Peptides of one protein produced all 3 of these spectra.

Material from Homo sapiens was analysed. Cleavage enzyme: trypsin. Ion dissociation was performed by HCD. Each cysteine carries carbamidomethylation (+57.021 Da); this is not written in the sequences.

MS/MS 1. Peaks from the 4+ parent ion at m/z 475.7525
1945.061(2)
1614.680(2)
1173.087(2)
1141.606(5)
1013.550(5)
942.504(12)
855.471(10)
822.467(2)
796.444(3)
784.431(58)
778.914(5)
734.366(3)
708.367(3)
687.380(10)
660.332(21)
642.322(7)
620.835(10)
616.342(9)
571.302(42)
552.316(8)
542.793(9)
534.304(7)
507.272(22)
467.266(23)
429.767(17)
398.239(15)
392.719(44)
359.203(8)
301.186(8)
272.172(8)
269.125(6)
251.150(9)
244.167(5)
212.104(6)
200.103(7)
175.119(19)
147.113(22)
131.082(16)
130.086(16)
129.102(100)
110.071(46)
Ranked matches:
  ASGKTSQVGAASAPAKESPR, probability 99%
Peak annotations:
y7 784.431
y7++ 392.719
y12++ 571.302
y10++ 507.272
b7 660.332
y1 175.119
a2 131.082
y9 942.504
y6 687.380
y8 855.471
y13++ 620.835
y5 616.342
y11++ 542.793
y3 359.203
y2 272.172
b7-H2O 642.322
GAA internal 200.103
y12 1141.606
y10 1013.550
y16++ 778.914

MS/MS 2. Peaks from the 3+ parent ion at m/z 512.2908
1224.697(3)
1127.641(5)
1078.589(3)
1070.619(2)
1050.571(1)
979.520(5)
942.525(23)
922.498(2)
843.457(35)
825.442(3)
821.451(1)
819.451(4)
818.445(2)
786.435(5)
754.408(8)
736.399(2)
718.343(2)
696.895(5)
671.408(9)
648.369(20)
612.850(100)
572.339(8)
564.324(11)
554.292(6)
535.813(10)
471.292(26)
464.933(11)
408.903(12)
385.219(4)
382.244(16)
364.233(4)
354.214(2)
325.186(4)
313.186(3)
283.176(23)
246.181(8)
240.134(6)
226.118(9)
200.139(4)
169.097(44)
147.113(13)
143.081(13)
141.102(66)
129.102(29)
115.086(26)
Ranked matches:
  AAPAPGKVGDVTPQVK, probability 99%
Peak annotations:
y12++ 612.850
AP-CO internal 141.102
AP internal 169.097
y8 843.457
y1-H2O 129.102
a2 115.086
y4 471.292
PGK internal 283.176
y9 942.525
y13++ 648.369
PGKV internal 382.244
b2 143.081
y1 147.113
y11++ 564.324
y14+++ 464.933
y10++ 535.813
PQ internal 226.118
y6 671.408
y5 572.339
y2 246.181
PGKVGD internal 554.292
b3 240.134
y7 786.435
y14++ 696.895
y11 1127.641
PQV internal 325.186
y8-H2O 825.442
y12 1224.697
APGK internal 354.214
y10 1070.619

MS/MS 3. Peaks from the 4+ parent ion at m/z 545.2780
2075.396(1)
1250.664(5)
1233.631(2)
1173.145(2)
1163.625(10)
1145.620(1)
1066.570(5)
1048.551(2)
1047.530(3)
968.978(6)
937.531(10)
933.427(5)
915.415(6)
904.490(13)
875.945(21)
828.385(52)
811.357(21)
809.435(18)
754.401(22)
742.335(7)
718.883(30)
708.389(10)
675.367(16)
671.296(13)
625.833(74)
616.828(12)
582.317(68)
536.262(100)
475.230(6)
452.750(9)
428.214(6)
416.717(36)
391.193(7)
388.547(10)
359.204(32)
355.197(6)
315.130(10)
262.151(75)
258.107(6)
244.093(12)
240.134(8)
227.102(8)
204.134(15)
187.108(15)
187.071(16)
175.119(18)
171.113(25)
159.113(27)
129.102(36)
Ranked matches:
  LGAGEGGEASVSPEKTSTTSKGK, probability 99%
Peak annotations:
y12++ 625.833
y11++ 582.317
y1-H2O 129.102
y14++ 718.883
b2 171.113
y15++ 754.401
b10-H2O 811.357
y18++ 875.945
y8 809.435
y13++ 675.367
GE internal 187.071
y2 204.134
y2-NH3 187.108
b8 671.296
GEG internal 244.093
y12-H2O++ 616.828
y9 937.531
y7 708.389
y11 1163.625
y11+++ 388.547
GAGE internal 315.130
PE internal 227.102
b9 742.335
b5 428.214
PEK internal 355.197
AGE internal 258.107
y20++ 968.978
b20-NH3++ 915.415
y10 1066.570
y12 1250.664
y12-NH3 1233.631
y11-H2O 1145.620

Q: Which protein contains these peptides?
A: Treacle protein (TCOF1, Q13428).

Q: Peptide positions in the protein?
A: AAPAPGKVGDVTPQVK (238-253), ASGKTSQVGAASAPAKESPR (364-383), LGAGEGGEASVSPEKTSTTSKGK (1367-1389).

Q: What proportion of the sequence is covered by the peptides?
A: Together they cover 59 out of 1488 residues (4%).